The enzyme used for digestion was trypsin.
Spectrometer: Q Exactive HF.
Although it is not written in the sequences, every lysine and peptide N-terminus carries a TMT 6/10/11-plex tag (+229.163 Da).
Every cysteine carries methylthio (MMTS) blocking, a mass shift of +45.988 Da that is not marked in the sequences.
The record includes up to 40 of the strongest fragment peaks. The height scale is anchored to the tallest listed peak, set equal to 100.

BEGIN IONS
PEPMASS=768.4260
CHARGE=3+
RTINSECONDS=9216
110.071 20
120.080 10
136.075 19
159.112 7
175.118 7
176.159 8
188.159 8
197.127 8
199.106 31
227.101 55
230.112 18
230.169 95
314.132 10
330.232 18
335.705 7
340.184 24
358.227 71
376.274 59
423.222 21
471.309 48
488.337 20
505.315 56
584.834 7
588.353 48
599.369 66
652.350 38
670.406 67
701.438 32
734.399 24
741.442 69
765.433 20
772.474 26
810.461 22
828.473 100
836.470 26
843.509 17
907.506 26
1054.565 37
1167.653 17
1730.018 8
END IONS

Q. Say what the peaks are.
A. 199.106 PE-CO internal | 227.101 PE internal | 230.112 TQ internal | 230.169 whole tag | 314.132 SPE internal | 330.232 a1+ | 340.184 PEL internal | 358.227 b1+ | 376.274 y1+ | 471.309 b2+ | 505.315 y2+ | 588.353 y3-CH4SO+ | 599.369 b3+ | 652.350 y3+ | 670.406 b4+ | 701.438 y4-CH4SO+ | 741.442 b5+ | 765.433 y4+ | 772.474 y5-CH4SO+ | 810.461 b6-H2O+ | 828.473 b6+ | 836.470 y5+ | 843.509 y6-CH4SO+ | 907.506 y6+ | 1054.565 b8+ | 1167.653 b9+

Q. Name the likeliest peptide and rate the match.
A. QLQAASPELTQAALM[+15.9949]EK
Chance of being right: 99%
Runners-up: -

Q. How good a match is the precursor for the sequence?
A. Expected m/z 768.4276; deviation -2.0 ppm.